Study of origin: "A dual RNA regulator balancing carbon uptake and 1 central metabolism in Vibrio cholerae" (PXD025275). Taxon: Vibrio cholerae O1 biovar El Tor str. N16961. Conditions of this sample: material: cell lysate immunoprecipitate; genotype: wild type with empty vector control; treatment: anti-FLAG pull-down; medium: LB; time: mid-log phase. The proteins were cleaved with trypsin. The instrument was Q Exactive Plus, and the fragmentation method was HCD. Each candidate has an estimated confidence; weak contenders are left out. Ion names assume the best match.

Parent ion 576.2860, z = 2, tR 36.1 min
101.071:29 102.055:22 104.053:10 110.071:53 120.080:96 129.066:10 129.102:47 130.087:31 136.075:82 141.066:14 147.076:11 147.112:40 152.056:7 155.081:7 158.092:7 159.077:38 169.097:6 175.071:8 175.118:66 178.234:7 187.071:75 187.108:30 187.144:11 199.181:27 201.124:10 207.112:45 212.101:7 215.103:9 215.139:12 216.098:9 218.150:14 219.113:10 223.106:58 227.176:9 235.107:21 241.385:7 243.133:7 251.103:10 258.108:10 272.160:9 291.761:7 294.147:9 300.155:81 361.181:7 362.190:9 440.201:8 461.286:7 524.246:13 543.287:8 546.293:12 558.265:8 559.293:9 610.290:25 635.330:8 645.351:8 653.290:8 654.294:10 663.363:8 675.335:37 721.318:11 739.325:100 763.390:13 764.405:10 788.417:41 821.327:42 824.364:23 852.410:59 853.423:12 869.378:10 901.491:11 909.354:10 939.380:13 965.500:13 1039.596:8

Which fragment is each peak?
m/z 147.112: y1
m/z 294.147: y2
m/z 610.290: y5
m/z 739.325: y6
m/z 852.410: y7
m/z 965.500: y8
m/z 187.071: b2
m/z 300.155: b3
m/z 129.102: y1-H2O
m/z 130.087: y1-NH3
m/z 721.318: y6-H2O
m/z 788.417: y7-CH4SO
m/z 901.491: y8-CH4SO
m/z 159.077: a2
m/z 272.160: a3
m/z 102.055: E immonium
m/z 104.053: M immonium

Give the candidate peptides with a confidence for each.
GELIENTTM[Oxidation]K (0.99)

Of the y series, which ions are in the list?
y1, y2, y5, y6, y7 and y8.

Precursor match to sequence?
Calc. m/z 576.2843, error +3.0 ppm.